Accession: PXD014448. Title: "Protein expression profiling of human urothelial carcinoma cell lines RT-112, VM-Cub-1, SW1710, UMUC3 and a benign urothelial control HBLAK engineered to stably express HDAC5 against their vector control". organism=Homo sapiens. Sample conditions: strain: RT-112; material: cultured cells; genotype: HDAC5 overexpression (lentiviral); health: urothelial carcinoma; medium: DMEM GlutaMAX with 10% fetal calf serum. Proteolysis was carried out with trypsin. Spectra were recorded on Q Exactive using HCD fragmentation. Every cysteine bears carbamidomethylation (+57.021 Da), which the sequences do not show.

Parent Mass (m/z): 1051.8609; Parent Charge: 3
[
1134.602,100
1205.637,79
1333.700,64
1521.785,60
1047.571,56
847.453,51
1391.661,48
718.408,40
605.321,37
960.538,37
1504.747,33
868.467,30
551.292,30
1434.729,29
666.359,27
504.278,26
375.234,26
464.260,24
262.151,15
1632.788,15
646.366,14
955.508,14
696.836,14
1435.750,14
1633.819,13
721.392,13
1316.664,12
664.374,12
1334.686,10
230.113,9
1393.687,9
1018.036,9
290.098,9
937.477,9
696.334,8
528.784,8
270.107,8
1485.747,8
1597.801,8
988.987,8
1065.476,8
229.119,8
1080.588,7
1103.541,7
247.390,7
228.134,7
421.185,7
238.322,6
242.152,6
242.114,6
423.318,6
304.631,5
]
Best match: VNIHSIGFSFSSDLQSTQASSLELTEISR
Chance of being right: 99%
Lower-ranked matches: none
Theoretical neutral mass: 3152.5626 Da
Precursor error: -0.5 ppm
Share of listed intensity explained: 84%
Backbone bonds with an ion: 21 of 28
Protein match: Galectin-8 (LGALS8, O00214)
Protein positions: 144-172
Precursor neutral mass: 3152.561 Da
Order not shown by the fragments: V1-H4, F10-D13, S28-R29
Peak labels:
- 262.15: y2 +SR
- 375.23: y3 +I
- 504.28: y4 +E
- 605.32: y5 +T
- 718.41: y6 +L
- 847.45: y7 +E
- 960.54: y8 +L
- 1047.57: y9 +S
- 1134.60: y10 +S
- 1205.64: y11 +A
- 1333.70: y12 +Q
- 1434.73: y13 +T
- 1521.79: y14 +S
- 464.26: b4
- 551.29: b5 +S
- 664.37: b6 +I
- 721.39: b7 +G
- 868.47: b8 +F
- 955.51: b9 +S
- 1391.66: b13
- 696.33: b13^2
- 1504.75: b14 +L
- 1632.79: b15 +Q
- 1316.66: y12-NH3
- 646.37: b6-H2O
- 937.48: b9-H2O
- 228.13: int NI
- 229.12: int DL
- 230.11: int TQ
- 242.15: int LQ
- 290.10: int SSD
- 696.84: b13^2 M+1